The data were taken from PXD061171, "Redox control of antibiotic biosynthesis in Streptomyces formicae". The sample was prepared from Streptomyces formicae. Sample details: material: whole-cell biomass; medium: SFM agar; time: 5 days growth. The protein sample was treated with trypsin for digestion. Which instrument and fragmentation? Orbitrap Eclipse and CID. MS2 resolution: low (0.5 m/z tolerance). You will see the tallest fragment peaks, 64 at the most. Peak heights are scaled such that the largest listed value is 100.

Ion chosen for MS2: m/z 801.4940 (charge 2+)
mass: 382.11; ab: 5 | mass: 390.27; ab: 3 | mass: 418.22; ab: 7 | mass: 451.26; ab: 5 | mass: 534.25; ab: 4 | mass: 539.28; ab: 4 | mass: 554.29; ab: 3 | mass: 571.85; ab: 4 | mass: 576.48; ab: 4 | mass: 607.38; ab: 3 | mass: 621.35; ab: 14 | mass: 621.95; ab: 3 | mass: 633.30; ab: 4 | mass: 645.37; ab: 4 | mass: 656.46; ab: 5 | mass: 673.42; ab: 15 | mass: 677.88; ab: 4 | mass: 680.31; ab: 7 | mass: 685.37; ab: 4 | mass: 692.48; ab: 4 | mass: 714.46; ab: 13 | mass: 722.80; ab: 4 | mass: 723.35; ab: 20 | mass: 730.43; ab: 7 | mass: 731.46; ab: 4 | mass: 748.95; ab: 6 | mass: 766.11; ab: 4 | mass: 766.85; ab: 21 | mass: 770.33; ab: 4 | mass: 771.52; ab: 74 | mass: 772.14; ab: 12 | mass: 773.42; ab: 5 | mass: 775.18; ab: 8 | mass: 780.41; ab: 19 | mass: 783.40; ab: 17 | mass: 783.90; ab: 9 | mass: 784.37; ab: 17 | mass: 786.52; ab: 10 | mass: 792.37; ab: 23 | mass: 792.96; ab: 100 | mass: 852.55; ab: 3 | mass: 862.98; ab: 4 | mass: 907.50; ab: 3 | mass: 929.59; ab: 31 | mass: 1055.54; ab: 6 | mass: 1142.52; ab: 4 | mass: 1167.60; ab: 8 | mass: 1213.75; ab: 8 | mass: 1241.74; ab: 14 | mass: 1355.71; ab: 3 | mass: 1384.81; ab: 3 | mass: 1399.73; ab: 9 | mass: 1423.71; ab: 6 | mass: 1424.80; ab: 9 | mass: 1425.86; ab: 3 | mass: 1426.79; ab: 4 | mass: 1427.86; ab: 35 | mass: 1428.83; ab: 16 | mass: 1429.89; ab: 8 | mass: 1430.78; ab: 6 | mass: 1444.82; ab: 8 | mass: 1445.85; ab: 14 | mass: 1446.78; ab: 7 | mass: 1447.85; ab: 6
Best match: (+304.21)-IVRPSVVSVWR (0.99)
Modified residues: a TMTpro tag on the N-terminus
Bonds covered: 7 of 10
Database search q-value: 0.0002
Source protein: Phosphatase (KY5_4167, A0A291QCK8)
Position in protein: 681-691
Taxon: Streptomyces formicae
Residues the ladder does not order: V2-R3, S5-V7
Matched peaks: 390.27 -> a1 | 418.22 -> b1 | 621.35 -> b9²⁺ | 645.37 -> a3 | 656.46 -> b3-NH3 | 673.42 -> b3 | 714.46 -> b10²⁺ | 770.33 -> b4 | 792.37 -> precursor-H2O²⁺ | 929.59 -> y8 | 1055.54 -> b7 | 1142.52 -> b8 | 1167.60 -> y10-NH3 | 1213.75 -> a9 | 1241.74 -> b9 | 1427.86 -> b10 | 1428.83 -> b10 M+1